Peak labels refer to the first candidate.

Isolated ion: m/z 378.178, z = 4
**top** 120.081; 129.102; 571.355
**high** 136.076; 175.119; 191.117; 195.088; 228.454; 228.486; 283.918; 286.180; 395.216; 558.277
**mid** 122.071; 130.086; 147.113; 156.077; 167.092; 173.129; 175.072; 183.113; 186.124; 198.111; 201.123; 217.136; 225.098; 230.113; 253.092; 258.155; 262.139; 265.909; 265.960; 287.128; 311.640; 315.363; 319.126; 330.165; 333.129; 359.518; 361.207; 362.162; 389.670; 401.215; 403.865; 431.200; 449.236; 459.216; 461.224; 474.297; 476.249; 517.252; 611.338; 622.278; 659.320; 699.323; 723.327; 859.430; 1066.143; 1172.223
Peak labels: [(175.119, "y1"), (459.216, "y3"), (230.113, "y3²⁺"), (622.278, "y4"), (311.640, "y4²⁺"), (723.327, "y5"), (362.162, "y5²⁺"), (431.200, "y11³⁺"), (258.155, "y2-CH4SO"), (395.216, "y3-CH4SO"), (198.111, "y3-CH4SO²⁺"), (558.277, "y4-CH4SO"), (330.165, "y5-CH4SO²⁺"), (191.117, "a2"), (120.081, "imm. F"), (136.076, "imm. Y")]
Top hit: AFGHSSSLTYHM(+15.99)R
Confidence: 90%
Formula: C65H96N20O20S | Monoisotopic mass: 1508.6830 Da | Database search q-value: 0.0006 | Protein match: Zinc finger protein 37 homolog (ZFP37, Q9Y6Q3) | Residues: 497-509 | Taxon: Homo sapiens | Order not shown by the fragments: A1-F2, G3-L8, H11-M12

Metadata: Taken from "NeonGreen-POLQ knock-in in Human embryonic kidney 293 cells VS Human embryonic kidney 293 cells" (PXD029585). Sample source (organism): Homo sapiens. Recorded for this sample: strain: HEK-293T; material: nuclear extract; extract: mNeonGreen-Trap immunoprecipitation. Digestion protease: trypsin. The mass spectrometer used was Orbitrap Exploris 480, with HCD as the fragmentation method.